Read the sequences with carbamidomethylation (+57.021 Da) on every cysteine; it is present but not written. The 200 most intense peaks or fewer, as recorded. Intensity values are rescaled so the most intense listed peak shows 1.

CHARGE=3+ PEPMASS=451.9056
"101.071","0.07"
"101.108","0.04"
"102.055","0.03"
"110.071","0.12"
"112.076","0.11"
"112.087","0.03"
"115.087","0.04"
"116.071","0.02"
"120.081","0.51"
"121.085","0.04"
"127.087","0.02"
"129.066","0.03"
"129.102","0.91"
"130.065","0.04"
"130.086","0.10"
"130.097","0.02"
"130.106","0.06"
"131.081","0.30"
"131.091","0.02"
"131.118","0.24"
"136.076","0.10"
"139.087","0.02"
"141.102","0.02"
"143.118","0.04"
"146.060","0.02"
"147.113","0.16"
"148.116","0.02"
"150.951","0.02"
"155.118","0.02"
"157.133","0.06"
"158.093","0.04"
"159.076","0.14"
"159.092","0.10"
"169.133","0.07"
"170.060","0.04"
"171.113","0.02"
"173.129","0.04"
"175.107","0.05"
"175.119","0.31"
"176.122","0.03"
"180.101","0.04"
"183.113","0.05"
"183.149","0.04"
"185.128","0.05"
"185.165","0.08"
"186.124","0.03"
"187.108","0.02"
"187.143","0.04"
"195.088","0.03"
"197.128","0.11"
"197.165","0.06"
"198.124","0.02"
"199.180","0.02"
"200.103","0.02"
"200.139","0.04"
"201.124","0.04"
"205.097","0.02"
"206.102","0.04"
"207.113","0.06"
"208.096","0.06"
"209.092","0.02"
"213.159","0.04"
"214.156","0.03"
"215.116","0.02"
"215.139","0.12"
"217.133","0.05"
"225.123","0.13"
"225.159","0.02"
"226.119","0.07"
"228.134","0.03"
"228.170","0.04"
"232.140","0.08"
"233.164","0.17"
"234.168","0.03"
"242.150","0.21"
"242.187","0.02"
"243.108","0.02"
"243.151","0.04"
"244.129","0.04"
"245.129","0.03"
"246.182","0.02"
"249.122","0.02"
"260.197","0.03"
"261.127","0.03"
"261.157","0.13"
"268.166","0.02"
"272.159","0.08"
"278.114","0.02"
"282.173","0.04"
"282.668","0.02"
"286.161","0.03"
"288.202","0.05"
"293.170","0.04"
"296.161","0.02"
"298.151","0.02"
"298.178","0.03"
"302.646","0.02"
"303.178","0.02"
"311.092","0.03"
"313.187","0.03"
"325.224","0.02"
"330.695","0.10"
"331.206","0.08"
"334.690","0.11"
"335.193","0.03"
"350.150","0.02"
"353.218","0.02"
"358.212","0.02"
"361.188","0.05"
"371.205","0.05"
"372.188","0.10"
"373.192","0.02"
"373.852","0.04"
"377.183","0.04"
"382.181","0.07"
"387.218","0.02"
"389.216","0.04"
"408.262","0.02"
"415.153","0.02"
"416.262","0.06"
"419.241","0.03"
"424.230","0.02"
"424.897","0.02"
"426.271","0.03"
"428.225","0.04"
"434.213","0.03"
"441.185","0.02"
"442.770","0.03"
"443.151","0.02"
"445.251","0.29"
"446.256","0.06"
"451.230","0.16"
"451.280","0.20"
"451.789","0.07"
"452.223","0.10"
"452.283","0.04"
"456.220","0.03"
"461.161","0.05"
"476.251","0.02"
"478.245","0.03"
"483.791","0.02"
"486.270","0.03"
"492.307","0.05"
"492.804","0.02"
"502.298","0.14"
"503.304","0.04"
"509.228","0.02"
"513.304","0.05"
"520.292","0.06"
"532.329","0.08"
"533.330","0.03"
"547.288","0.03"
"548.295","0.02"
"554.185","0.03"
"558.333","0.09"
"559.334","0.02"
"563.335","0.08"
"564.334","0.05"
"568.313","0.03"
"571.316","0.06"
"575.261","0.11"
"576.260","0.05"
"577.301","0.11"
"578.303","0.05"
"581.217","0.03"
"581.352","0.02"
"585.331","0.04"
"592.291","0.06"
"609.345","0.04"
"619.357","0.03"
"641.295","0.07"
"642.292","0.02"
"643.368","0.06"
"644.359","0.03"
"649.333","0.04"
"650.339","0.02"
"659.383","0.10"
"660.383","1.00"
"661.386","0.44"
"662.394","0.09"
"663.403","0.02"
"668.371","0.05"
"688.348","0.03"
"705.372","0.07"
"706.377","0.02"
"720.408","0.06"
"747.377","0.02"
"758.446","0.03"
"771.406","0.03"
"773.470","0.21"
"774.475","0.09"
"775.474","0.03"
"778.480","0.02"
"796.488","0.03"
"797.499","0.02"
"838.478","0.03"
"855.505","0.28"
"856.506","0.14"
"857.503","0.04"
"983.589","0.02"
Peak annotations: {"147.113": "y1+ +K", "261.157": "y2+ +N", "131.081": "y2++", "389.216": "y3+ +Q", "502.298": "y4+ +I", "649.333": "y5+ +M[+15.9949]", "158.093": "b2++ +KW", "478.245": "b3+ +Y", "592.291": "b4+ +N", "705.372": "b5+ +L", "129.102": "y1-H2O+", "130.086": "y1-NH3+", "244.129": "y2-NH3+", "371.205": "y3-H2O+", "372.188": "y3-NH3+", "585.331": "y5-CH4SO+", "298.151": "b2-NH3+", "575.261": "b4-NH3+", "688.348": "b5-NH3+", "101.108": "a1+", "101.071": "imm(Q)", "136.076": "imm(Y)", "159.092": "imm(W)", "148.116": "y1+ 13C", "373.192": "y3-NH3+ 13C", "503.304": "y4+ 13C", "576.260": "b4-NH3+ 13C", "650.339": "y5+ 13C", "706.377": "b5+ 13C"}
Likeliest peptide: KWYNLM[+15.9949]IQNK
Est. probability: 0.99
Not ruled out: none found
Modifications: oxidation on M6; Calculated monoisotopic mass: 1352.6911 Da; Precursor error: +2.9 ppm; Protein match: Succinate-semialdehyde dehydrogenase, mitochondrial (ALDH5A1, P51649); Residues: 126-135; Precursor neutral mass: 1352.695 Da

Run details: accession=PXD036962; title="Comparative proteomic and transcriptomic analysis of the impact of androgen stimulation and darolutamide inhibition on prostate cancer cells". Sample origin: Homo sapiens. Conditions of this sample: strain: VCaP; material: prostate cancer cell line. Enzymatic digestion was performed using trypsin. MS2 spectra: HCD, acquired on Q Exactive Plus.